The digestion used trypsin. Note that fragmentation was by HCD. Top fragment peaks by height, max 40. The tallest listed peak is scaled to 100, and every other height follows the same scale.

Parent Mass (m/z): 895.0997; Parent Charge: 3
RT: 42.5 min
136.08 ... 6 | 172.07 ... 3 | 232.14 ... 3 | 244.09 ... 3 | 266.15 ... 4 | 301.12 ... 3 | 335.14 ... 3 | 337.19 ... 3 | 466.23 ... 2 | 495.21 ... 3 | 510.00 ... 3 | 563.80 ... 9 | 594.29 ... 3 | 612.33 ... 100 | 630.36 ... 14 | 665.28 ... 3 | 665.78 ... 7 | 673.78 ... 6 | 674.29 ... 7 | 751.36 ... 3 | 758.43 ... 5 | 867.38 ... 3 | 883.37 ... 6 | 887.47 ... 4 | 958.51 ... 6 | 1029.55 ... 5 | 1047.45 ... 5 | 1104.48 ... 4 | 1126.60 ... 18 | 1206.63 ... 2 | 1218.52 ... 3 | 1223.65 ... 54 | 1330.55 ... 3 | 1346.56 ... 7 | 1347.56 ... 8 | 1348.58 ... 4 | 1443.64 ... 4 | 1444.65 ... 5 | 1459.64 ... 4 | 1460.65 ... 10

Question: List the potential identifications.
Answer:
- QMHVSSVDYGNELPPAAEQPTSIGR: 99%

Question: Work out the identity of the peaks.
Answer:
y(2)	232.14
y(6)	630.36
y(7)	758.43
y(8)	887.47
y(9)	958.51
y(10)	1029.55
y(11)	1126.60
y(11)^2+	563.80
y(12)	1223.65
y(12)^2+	612.33
b(9)	1047.45
b(10)	1104.48
b(11)	1218.52
b(12)	1347.56
b(12)^2+	674.29
b(13)	1460.65
y(12)-NH3	1206.63
b(7)-H2O	751.36
b(8)-NH3	867.38
b(12)-NH3	1330.55
b(12)-H2O^2+	665.28
b(12)-NH3^2+	665.78
b(13)-NH3	1443.64
int GN	172.07
int NE	244.09
int PPA	266.15
int GNE	301.12
int YGN	335.14
int PPAA	337.19
int PPAAE	466.23
int PPAAEQ	594.29
imm Y	136.08
b(13)-NH3 iso1	1444.65

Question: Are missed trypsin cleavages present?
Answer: Missed sites: 0.

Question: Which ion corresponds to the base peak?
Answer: That peak, m/z 612.33, is y(12)^2+: the last 12 residues (PPAAEQPTSIGR), charge 2+.

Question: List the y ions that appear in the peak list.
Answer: y2, y6, y7, y8, y9, y10, y11 and y12.